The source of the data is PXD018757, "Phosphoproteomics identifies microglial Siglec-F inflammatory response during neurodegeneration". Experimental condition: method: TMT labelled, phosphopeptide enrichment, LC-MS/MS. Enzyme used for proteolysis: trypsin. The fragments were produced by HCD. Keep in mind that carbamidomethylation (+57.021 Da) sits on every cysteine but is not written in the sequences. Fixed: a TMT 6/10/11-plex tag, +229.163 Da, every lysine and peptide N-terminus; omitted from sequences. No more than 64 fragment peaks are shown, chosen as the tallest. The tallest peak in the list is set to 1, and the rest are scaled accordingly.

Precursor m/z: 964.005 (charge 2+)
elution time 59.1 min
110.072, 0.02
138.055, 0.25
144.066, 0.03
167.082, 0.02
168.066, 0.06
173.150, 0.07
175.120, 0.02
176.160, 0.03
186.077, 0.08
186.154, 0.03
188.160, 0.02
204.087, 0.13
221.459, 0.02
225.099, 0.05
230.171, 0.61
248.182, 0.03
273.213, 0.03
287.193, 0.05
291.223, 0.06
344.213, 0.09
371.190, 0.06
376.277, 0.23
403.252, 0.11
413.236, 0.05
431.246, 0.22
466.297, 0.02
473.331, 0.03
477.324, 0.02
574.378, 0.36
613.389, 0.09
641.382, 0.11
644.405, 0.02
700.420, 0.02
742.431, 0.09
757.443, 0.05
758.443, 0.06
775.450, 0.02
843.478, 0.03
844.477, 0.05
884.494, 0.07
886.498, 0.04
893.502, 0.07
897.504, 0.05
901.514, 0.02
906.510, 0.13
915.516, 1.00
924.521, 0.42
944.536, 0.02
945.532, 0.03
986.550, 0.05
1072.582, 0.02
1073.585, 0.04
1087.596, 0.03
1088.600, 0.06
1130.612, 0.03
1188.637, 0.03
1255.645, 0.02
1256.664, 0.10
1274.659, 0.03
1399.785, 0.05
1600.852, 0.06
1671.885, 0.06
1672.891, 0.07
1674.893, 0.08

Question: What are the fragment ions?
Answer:
376.277: y1
477.324: y2
574.378: y3
287.193: b1
344.213: b2
431.246: b3
641.382: b5
742.431: b6
843.478: b7
944.536: b8
1072.582: b9
700.420: y5-98
757.443: y6-98
986.550: y8-98
1087.596: y9-98
1188.637: y10-98
413.236: b3-18
1255.645: b12-98
403.252: a3
613.389: a5
230.171: cleaved tag

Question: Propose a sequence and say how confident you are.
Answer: GGSPLTTTQGGS[Phospho]PTK [98%]

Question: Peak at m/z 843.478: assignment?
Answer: The ion b7 accounts for m/z 843.478: the first 7 residues (GGSPLTT), charge 1+.

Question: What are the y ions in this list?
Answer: y1, y2 and y3.